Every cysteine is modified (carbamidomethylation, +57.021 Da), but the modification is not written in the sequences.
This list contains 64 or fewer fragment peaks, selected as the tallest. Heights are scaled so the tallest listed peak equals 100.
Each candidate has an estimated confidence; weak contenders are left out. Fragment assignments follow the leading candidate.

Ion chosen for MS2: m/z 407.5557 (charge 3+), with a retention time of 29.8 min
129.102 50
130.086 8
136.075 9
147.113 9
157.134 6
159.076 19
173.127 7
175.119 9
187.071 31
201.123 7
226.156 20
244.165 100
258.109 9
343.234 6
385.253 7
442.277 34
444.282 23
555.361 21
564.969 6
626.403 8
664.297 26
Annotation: 129.102 is y1-H2O | 130.086 is y1-NH3 | 136.075 is imm. Y | 147.113 is y1 | 159.076 is int(GE-CO) | 173.127 is int(TV-CO) | 187.071 is int(GE) | 201.123 is int(TV) | 226.156 is y2-H2O | 244.165 is y2 | 343.234 is y3 | 444.282 is y4 | 664.297 is b6
Potential peptides:
- AKGEYDITVPK	99%
Molecular formula: C55H89N13O18
Monoisotopic mass: 1219.6449 Da
Precursor mass error: +0.3 ppm
Intensity explained: 76%
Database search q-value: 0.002
Stretches of unproven order: A1-D6

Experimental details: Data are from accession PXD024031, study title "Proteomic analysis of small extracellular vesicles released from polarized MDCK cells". The sample is from Canis lupus familiaris. Conditions of this sample: strain: MDCK; material: small extracellular vesicles (100,000 g pellet) from conditioned medium; medium: culture medium without fetal bovine serum. Protease: trypsin. Spectrometer: Q Exactive.